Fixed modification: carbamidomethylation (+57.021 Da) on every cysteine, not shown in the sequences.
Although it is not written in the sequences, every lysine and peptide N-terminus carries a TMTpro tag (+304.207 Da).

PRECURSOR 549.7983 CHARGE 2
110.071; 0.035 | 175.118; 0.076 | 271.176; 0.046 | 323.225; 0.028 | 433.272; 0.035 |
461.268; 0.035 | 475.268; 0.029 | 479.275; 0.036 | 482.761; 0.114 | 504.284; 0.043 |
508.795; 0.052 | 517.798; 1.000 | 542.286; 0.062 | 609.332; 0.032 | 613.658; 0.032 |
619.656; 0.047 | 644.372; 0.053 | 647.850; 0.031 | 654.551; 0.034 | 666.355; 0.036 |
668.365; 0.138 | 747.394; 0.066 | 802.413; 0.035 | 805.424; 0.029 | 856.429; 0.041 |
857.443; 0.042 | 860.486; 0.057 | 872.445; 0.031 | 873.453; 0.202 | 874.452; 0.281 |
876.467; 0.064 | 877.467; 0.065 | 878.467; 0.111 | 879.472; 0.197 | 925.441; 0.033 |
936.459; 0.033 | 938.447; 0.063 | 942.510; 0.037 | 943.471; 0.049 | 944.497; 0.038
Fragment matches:
y1+ 175.118
y2-NH3+ 271.176
b2-H2O+ 461.268
b2+ 479.275
parent-CH4SO++ 517.798
b5-CH4SO+ 747.394
Shortlist: {"SSQGM(+15.99)LR": "doubtful"}

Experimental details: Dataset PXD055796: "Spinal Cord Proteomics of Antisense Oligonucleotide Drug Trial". The biological material was derived from Homo sapiens. Sample conditions: run type: fraction series; material: spinal cord tissue; extract: high-pH reversed-phase peptide fraction; fraction: 55. Cleaved with trypsin. For these measurements the instrument was Orbitrap Astral and fragmentation was done by HCD.